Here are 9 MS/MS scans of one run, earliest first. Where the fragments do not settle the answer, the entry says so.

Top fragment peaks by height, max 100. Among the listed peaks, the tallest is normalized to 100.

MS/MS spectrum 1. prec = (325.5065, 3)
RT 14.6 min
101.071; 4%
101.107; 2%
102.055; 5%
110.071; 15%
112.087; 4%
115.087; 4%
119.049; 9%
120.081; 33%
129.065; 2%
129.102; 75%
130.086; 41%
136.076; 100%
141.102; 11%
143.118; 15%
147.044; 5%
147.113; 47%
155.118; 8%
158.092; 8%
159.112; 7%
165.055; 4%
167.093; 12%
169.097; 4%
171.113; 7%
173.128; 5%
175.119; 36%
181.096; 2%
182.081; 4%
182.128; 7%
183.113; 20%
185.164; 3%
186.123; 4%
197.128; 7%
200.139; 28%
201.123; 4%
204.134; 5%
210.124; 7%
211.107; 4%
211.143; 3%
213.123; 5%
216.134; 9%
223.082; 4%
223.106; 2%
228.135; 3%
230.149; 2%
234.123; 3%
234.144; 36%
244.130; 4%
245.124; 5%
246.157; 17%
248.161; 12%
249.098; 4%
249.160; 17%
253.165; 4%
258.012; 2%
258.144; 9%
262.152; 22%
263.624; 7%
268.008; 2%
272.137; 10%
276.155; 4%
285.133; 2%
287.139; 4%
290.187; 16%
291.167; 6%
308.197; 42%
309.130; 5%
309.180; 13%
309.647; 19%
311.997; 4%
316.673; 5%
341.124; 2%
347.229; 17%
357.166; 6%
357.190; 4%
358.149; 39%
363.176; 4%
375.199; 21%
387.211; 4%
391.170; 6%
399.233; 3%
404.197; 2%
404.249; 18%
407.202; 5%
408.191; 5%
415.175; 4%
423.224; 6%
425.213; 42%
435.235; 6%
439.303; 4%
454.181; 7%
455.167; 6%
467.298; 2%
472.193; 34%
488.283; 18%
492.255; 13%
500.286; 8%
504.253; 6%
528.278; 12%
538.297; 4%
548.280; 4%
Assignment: [+57.0215]-YHNVGLSK (45%); alternatively YH[+57.0215]NVGLSK (30%); alternatively something unlisted (25%)
What each peak is (first sequence): Y immonium at 136.076, y1-H2O at 129.102, y1 at 147.113, y1-NH3 at 130.086, b2 at 358.149, y2 at 234.144, b3 at 472.193, y4 at 404.249, y3 at 347.229, H immonium at 110.071, GLS internal at 258.144, y2-H2O at 216.134, b3-H2O at 454.181, b3-NH3 at 455.167, K immonium at 101.107

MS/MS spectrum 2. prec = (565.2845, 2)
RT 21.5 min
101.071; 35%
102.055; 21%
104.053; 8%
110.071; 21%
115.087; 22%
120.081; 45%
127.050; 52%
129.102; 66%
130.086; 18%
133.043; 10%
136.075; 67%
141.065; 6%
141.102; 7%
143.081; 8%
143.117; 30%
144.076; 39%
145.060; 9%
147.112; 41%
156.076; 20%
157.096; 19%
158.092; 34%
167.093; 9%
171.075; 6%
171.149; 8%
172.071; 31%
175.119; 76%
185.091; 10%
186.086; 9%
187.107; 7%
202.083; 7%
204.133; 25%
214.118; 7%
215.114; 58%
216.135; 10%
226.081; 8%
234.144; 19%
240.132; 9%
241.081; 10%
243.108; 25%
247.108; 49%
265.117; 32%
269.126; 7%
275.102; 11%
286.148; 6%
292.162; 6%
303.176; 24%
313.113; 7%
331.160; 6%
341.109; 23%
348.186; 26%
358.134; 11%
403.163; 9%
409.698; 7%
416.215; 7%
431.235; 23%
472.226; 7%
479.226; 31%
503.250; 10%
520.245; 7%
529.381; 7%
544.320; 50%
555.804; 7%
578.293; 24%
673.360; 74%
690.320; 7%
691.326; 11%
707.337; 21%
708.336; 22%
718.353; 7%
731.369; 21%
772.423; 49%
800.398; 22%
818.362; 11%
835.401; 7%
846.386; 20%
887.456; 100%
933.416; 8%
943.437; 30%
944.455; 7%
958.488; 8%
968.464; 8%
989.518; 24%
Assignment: [+57.0215]-NADVELQQR (80%); alternatively something unlisted (20%)
What each peak is: y7 at 887.456, y1 at 175.119, y5 at 673.360, a2 at 215.114, y4 at 544.320, y6 at 772.423, a1 at 144.076, Q immonium at 101.071, y1-NH3 at 158.092, b1 at 172.071, b2 at 243.108, y2 at 303.176, y3 at 431.235, b3-NH3 at 341.109, E immonium at 102.055, b3 at 358.134, b2-NH3 at 226.081, y8 at 958.488, y2-NH3 at 286.148

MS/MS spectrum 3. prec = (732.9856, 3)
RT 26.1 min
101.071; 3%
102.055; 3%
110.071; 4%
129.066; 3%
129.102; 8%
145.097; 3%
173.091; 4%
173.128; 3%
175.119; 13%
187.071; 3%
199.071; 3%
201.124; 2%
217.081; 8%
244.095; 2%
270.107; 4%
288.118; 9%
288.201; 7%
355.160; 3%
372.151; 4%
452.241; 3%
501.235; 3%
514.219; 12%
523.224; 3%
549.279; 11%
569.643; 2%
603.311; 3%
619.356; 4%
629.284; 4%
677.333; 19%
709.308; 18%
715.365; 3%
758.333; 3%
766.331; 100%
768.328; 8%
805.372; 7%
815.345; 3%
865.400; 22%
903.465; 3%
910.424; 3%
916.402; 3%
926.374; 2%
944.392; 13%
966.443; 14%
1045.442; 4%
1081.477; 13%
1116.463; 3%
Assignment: AGNEKEEGETADTVGC[+57.0215]C[+71.0371]SLR (75%); alternatively something unlisted (25%)
What each peak is: y6 at 766.331, y7 at 865.400, y5 at 709.308, y8 at 966.443, y1 at 175.119, y9 at 1081.477, b9 at 944.392, b10-H2O 2+ at 514.219, y4 at 549.279, GET internal at 288.118, DT internal at 217.081, y2 at 288.201, b10 at 1045.442, TA internal at 173.091, b6 at 629.284, b4 at 372.151, GET-H2O internal at 270.107, DT-H2O internal at 199.071, E immonium at 102.055, b2 at 129.066, y5 2+ at 355.160, TV-CO internal at 173.128, b10 2+ at 523.224, b7 at 758.333, b11 at 1116.463, a2 at 101.071, TA-CO internal at 145.097, b8 at 815.345, a9 at 916.402, EG internal at 187.071, b9-H2O at 926.374, NE internal at 244.095, TV internal at 201.124

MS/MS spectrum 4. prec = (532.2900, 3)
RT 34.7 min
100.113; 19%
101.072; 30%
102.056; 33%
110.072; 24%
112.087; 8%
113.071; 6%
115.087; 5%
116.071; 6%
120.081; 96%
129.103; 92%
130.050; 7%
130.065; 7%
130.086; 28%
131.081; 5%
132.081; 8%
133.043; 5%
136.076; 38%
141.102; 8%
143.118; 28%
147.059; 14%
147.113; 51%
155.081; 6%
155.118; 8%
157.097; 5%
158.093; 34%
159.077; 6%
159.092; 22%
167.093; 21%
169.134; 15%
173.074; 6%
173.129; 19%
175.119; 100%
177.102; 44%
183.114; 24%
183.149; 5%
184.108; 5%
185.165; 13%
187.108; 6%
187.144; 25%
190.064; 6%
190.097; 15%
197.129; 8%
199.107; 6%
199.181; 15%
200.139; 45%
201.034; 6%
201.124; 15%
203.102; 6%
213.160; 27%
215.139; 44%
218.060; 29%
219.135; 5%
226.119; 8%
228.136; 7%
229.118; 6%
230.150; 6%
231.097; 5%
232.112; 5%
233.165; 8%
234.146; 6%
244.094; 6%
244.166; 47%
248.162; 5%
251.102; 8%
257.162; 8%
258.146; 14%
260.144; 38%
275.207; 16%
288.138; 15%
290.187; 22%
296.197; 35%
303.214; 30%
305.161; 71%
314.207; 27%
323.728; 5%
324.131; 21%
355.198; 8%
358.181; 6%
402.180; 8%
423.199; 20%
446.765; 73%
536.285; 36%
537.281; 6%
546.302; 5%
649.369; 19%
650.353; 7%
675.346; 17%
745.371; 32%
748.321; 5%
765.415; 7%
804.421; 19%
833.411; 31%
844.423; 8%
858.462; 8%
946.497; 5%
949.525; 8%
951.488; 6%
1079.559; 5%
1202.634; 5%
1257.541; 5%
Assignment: [+57.0215]-HEVLLISAEQDKR (55%); alternatively H[+57.0215]EVLLISAEQDKR (15%); alternatively something unlisted (30%)
What each peak is (first sequence): y1 at 175.119, b4 at 536.285, y1-NH3 at 158.093, E immonium at 102.056, y7 at 833.411, y2 at 303.214, Q immonium at 101.072, H immonium at 110.072, a1 at 167.093, b2 at 324.131, b3 at 423.199, b5 at 649.369, y5 at 675.346, R-NH3 immonium at 112.087, y4 at 546.302, y8 at 946.497

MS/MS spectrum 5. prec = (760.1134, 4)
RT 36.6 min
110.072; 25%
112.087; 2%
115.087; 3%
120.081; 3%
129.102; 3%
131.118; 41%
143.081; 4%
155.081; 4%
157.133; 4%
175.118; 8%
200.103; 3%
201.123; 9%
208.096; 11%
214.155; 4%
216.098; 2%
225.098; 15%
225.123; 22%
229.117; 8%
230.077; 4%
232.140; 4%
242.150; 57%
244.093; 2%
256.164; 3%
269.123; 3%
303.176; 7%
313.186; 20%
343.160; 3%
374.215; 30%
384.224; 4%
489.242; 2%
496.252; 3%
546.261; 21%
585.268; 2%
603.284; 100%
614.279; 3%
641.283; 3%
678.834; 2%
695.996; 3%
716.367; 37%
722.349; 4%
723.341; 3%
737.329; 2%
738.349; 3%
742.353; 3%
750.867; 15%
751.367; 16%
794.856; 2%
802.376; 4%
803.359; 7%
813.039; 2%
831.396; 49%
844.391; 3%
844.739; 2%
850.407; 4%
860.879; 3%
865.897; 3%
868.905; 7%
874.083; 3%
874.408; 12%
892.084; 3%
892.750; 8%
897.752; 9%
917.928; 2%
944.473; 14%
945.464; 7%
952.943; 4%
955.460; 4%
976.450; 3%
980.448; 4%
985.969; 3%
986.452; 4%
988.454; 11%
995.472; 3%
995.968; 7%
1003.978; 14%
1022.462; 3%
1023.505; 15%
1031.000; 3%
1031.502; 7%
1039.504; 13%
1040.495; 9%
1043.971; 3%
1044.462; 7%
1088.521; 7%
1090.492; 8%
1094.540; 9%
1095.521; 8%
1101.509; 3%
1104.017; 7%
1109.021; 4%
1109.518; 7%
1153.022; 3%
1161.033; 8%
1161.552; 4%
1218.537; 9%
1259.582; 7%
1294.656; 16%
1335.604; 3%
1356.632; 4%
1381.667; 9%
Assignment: LQAALDNE[+57.0215]AGGRPAMEPGNGSLDLGGDAAGR (30%); alternatively LQAALDNEAGGRPAME[+57.0215]PGNGSLDLGGDAAGR (15%); alternatively LQAALDNEAGGRPAM[+57.0215]EPGNGSLDLGGDAAGR (15%); alternatively LQAALD[+57.0215]NEAGGRPAMEPGNGSLDLGGDAAGR (10%); alternatively something unlisted (30%)
What each peak is (first sequence): y7 at 603.284, b2 at 242.150, y9 at 831.396, y8 at 716.367, y4 at 374.215, b2-NH3 at 225.123, y6 at 546.261, b3 at 313.186, y10 at 944.473, b20 2+ at 1003.978, SL internal at 201.123, b10 at 1040.495, LD internal at 229.117, y1 at 175.118, b22-NH3 2+ at 1095.521, y12 at 1088.521, y11 at 1031.502, y14 at 1259.582, y3 at 303.176, b22 2+ at 1104.017, b4 at 384.224, y2 at 232.140, AA internal at 143.081, DN internal at 230.077, y15 at 1356.632, b23 2+ at 1161.552, a2 at 214.155, PG internal at 155.081, QA internal at 200.103, LDN internal at 343.160, PGN internal at 269.123, y18 2+ at 844.391, b23-NH3 2+ at 1153.022, AA-CO internal at 115.087, AAL internal at 256.164, b20-NH3 2+ at 995.472, GDA internal at 244.093, y5 at 489.242, R-NH3 immonium at 112.087, y15 2+ at 678.834, y7-H2O at 585.268

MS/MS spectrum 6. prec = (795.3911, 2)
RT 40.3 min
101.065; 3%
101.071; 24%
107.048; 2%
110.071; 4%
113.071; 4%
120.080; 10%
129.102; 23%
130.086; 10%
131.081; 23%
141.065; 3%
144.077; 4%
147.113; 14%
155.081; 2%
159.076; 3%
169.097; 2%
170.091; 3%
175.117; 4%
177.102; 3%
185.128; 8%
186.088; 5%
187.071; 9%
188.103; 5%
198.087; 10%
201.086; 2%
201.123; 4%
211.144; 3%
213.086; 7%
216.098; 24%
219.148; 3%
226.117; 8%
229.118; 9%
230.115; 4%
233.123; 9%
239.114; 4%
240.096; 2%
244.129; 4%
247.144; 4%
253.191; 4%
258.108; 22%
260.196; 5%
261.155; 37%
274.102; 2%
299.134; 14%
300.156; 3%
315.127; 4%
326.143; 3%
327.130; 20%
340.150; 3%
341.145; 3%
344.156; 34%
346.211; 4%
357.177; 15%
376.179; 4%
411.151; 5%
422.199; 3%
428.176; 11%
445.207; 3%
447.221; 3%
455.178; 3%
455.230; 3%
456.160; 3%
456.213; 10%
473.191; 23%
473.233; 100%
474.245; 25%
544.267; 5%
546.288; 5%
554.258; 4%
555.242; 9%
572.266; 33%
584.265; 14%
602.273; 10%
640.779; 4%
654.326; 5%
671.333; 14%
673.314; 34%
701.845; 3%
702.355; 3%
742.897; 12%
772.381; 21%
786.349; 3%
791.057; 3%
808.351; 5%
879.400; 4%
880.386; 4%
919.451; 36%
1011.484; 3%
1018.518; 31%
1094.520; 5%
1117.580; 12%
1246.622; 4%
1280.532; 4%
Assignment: [+57.0215]-TGQEVVFVAEPDNK (85%); alternatively something unlisted (15%)
PTMs: carbamidomethylation on the N-terminus; Elemental formula: C69H108N18O25; Precursor error: -3.6 ppm; Share of listed intensity explained: 76%; Order not fixed by the main ion series: none
What each peak is: y4 at 473.233, y2 at 261.155, y8 at 919.451, b3 at 344.156, y6 at 673.314, b5 at 572.266, y9 at 1018.518, b2 at 216.098, Q immonium at 101.071, y1-H2O at 129.102, b4 at 473.191, a1 at 131.081, QE internal at 258.108, y7 at 772.381, b3-NH3 at 327.130, QEV internal at 357.177, y1 at 147.113, b6 at 671.333, y5-H2O at 584.265, y10 at 1117.580, y1-NH3 at 130.086, y5 at 602.273, b2-H2O at 198.087, F immonium at 120.080, y4-NH3 at 456.213, b5-NH3 at 555.242, EV internal at 229.118, PD internal at 213.086, a2 at 188.103, a5 at 544.267, GQ internal at 186.088, EV-CO internal at 201.123, y11 at 1246.622, QE-CO internal at 230.115, VVF internal at 346.211, y3 at 376.179, y2-NH3 at 244.129, GQE internal at 315.127, b5-H2O at 554.258, VF internal at 247.144, VF-CO internal at 219.148, VAE internal at 300.156, FVAE internal at 447.221, y4-H2O at 455.230, b1 at 159.076, b3-H2O at 326.143, AE internal at 201.086, QE-H2O internal at 240.096

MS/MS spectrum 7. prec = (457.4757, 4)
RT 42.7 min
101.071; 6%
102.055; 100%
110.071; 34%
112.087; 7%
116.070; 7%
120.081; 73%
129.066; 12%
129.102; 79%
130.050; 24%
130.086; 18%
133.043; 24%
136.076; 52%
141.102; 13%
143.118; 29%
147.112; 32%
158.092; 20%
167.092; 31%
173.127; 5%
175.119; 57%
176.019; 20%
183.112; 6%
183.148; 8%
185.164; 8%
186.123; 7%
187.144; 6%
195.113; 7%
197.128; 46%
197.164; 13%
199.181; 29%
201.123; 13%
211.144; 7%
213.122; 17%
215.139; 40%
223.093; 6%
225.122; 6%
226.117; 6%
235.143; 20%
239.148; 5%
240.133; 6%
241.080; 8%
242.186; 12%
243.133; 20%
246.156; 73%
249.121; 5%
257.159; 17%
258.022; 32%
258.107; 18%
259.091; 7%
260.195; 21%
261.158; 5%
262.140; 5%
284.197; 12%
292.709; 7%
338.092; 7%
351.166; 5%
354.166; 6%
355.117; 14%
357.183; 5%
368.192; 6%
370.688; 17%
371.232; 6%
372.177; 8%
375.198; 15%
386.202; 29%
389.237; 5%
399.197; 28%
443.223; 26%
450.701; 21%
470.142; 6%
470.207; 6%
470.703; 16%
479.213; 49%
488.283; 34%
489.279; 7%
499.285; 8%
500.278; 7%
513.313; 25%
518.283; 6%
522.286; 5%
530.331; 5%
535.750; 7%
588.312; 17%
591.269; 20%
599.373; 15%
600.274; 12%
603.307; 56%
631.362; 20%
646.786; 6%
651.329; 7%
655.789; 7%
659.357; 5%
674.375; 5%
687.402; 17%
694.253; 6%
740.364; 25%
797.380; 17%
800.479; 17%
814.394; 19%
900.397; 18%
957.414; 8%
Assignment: none found

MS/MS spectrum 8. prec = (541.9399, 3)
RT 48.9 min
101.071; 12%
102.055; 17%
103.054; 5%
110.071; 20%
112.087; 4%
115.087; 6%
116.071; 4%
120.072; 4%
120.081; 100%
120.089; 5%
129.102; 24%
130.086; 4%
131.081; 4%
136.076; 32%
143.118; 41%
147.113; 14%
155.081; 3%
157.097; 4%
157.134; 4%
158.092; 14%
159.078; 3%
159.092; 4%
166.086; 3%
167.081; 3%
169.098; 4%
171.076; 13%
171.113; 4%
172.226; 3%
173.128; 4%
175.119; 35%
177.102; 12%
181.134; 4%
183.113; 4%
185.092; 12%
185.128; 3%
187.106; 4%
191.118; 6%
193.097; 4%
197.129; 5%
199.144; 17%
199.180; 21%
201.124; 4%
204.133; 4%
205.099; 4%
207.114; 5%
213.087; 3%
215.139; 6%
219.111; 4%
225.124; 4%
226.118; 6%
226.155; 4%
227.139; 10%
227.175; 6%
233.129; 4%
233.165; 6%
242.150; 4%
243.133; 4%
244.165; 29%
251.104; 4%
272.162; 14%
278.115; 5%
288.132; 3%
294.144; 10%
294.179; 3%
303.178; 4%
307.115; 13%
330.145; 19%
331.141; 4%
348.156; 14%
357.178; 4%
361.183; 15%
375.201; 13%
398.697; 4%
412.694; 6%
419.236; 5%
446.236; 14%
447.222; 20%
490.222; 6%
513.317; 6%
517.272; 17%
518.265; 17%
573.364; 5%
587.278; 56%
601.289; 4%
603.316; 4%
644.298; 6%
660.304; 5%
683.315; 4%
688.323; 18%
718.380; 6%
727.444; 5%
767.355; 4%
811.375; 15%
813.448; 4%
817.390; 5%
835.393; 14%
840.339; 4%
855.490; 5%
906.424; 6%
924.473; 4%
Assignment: [+57.0215]-ITPSYVAFTPEGER (75%); alternatively something unlisted (25%)
What each peak is: F immonium at 120.081, y5 at 587.278, a1 at 143.118, y1 at 175.119, Y immonium at 136.076, a2 at 244.165, PSYV internal at 447.222, PSY-H2O internal at 330.145, y6 at 688.323, E immonium at 102.055, y3 at 361.183, b2 at 272.162, PSY internal at 348.156, y7 at 835.393, y1-NH3 at 158.092, PS internal at 185.092, y5 2+ at 294.144, b6 at 718.380, y4 at 490.222, AF-CO internal at 191.118, y8 at 906.424, y7-H2O at 817.390, PS-CO internal at 157.097, AF internal at 219.111, b1 at 171.113, b5-H2O at 601.289, R-NH3 immonium at 112.087, SY internal at 251.104, PS-H2O internal at 167.081

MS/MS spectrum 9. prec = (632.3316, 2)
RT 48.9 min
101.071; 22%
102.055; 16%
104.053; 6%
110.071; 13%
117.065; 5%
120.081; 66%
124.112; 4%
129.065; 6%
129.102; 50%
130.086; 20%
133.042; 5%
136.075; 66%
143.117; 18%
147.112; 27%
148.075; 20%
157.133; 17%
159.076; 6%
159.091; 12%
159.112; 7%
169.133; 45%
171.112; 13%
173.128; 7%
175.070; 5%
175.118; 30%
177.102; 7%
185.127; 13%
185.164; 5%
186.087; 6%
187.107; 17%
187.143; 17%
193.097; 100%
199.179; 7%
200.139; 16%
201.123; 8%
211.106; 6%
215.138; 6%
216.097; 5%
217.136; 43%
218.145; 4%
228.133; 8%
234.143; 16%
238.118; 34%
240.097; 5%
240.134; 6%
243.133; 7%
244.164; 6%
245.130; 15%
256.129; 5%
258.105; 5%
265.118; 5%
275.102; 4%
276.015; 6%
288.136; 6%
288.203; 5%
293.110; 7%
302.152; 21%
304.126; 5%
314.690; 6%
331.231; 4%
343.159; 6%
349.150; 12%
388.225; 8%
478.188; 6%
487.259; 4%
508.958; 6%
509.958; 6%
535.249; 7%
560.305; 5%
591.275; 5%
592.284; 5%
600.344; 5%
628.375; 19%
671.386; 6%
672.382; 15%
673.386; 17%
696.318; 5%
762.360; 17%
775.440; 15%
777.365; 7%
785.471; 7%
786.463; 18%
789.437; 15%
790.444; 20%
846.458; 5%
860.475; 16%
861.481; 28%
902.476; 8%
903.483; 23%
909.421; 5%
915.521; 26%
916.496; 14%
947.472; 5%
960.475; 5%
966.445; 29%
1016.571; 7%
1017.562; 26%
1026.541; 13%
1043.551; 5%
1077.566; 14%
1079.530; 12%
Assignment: [+57.0215]-YQELINDIAK (75%); alternatively something unlisted (25%)
What each peak is: a1 at 193.097, Y immonium at 136.075, y1-H2O at 129.102, y1 at 147.112, y8 at 915.521, Q immonium at 101.071, y1-NH3 at 130.086, y7 at 786.463, y6 at 673.386, E immonium at 102.055, y2-H2O at 200.139, y9-NH3 at 1026.541, b2 at 349.150, y2-NH3 at 201.123, IND internal at 343.159, b3 at 478.188, b4 at 591.275, y5 at 560.305, y3 at 331.231

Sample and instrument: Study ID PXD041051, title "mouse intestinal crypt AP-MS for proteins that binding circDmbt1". Organism of origin: Mus musculus. This study looks for mouse intestinal crypt proteins that bind the circular RNA circDmbt1. Crypt protein extracts were pulled down with a biotin-labelled circDmbt1 probe or a control probe and analysed by mass spectrometry. Experimental condition: material: intestinal crypt protein extract; treatment: circDmbt1 RNA probe pull-down; extract: biotin RNA probe pull-down eluate. The sample was digested using trypsin. Instrument used: Q Exactive. Fragmentation used: HCD.